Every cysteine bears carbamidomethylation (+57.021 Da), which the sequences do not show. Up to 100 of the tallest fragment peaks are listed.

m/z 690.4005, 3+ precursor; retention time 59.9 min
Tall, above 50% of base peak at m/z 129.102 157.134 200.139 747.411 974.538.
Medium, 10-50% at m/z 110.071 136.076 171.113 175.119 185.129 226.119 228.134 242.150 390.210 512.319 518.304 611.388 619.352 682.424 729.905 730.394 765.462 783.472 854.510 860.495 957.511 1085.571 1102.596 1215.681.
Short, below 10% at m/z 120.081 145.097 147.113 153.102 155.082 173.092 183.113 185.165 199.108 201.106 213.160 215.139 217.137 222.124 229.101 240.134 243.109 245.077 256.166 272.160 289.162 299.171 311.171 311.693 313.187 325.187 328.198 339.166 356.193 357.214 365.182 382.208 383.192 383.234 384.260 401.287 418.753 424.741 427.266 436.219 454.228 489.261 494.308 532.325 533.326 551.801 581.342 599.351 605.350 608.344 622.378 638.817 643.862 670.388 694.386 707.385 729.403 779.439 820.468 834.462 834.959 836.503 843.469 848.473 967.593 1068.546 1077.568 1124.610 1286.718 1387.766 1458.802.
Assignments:
- y(1), 175.119
- y(2), 289.162
- y(3), 390.210
- y(4), 518.304
- y(5), 619.352
- y(6), 747.411
- y(7), 860.495
- y(8), 974.538
- y(9), 1102.596
- y(9) 2+, 551.801
- y(10), 1215.681
- y(10) 2+, 608.344
- y(11), 1286.718
- y(11) 2+, 643.862
- y(12), 1387.766
- y(12) 2+, 694.386
- y(13), 1458.802
- y(13) 2+, 729.905
- y(14) 2+, 779.439
- y(15) 2+, 843.469
- b(2), 185.129
- b(3), 256.166
- b(4), 384.260
- b(5), 512.319
- b(6), 611.388
- b(7), 682.424
- b(8), 783.472
- b(9), 854.510
- b(10), 967.593
- b(12) 2+, 605.350
- y(6)-H2O, 729.403
- y(8)-NH3, 957.511
- y(9)-NH3, 1085.571
- y(15)-H2O 2+, 834.462
- y(15)-NH3 2+, 834.959
- b(5)-H2O, 494.308
- b(8)-H2O, 765.462
- b(8)-H2O 2+, 383.234
- b(9)-H2O, 836.503
- b(9)-H2O 2+, 418.753
- a(2), 157.134
- internal AT-CO, 145.097
- internal AT-H2O, 155.082
- internal VA, 171.113
- internal AT, 173.092
- internal AK, 200.139
- internal QV, 228.134
- internal LQ, 242.150
- internal QN, 243.109
- internal VAT, 272.160
- internal QVA, 299.171
- internal ALQ, 313.187
- internal AKQ, 328.198
- internal LQN, 356.193
- internal ATAL, 357.214
- internal AKQV, 427.266
Assignment: ALAKQVATALQNLQTKTNR
Confidence: near certain
PTMs: none
Chemical formula: C88H157N29O28
Calculated monoisotopic mass: 2068.1753 Da
Mass error: +2.1 ppm
Share of listed intensity explained: 70%
Neutral mass: 2068.180 Da
Residues whose order the peaks leave open: A1-L2

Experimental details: The specimen is from Homo sapiens. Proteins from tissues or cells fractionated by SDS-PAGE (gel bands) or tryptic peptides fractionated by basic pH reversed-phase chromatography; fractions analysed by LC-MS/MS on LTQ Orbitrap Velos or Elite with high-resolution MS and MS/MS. Sample conditions: clinical group: histologically normal; time: adult; material: rectum; extract: basic reversed-phase peptide fractionation; method: basic reversed-phase fractionation, LTQ Orbitrap Elite; fraction: 14. enzyme=trypsin. Peptide fragmentation: HCD.